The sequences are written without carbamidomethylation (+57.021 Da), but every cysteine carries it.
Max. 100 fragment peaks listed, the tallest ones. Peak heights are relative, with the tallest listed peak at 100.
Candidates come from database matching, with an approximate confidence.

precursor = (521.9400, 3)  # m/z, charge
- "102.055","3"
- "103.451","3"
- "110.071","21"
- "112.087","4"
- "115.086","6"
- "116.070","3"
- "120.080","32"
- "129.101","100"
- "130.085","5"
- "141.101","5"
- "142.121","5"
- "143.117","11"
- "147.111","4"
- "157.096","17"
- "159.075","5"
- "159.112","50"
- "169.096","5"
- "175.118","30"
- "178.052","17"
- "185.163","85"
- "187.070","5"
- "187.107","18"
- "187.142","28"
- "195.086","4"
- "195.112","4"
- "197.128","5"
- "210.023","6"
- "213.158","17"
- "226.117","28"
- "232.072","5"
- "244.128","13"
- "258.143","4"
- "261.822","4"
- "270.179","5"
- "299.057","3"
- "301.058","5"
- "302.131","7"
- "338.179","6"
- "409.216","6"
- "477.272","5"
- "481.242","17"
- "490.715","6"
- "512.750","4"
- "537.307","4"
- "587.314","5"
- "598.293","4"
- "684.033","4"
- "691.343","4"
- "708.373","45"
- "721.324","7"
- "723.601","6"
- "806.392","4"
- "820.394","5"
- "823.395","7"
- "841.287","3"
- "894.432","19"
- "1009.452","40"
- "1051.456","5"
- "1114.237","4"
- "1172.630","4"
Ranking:
1. LVGVSVDADGNKAYR (99%)
Modifications: none | Elemental formula: C67H110N20O23 | Error: -4.5 ppm | Bonds covered: 10 of 14 | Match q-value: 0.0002 | Source protein: Glycine dehydrogenase (decarboxylating) (gcvP, Q9AK84) | Residues: 307-321 | Precursor neutral mass: 1562.798 Da | Order not fixed by the main ion series: L1-V2, V4-V6, G10-N11
Ions assigned:
112.087 → R-17 immonium
175.118 → y1
185.163 → a2
213.158 → b2
226.117 → int. GVS-18
244.128 → int. GVS
270.179 → b3
302.131 → int. SVD
338.179 → y2
409.216 → y3
537.307 → y4
691.343 → y6-17
708.373 → y6
823.395 → y7
894.432 → y8
1009.452 → y9

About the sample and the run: Sample origin: Streptomyces coelicolor A3(2). The study tests whether the antibiotic-responsive transcription factor WblC (WhiB7) changes the protein composition of ribosomes during tetracycline stress in Streptomyces coelicolor. 70S ribosome fractions from untreated wild type, tetracycline-treated wild type and tetracycline-treated ΔwblC cells were compared by label-free quantitative proteomics. Recorded for this sample: strain: A3(2); material: 70S ribosome fraction; genotype: wild type; treatment: untreated. Enzyme used for proteolysis: trypsin. Instrument: Q Exactive; fragmentation: HCD.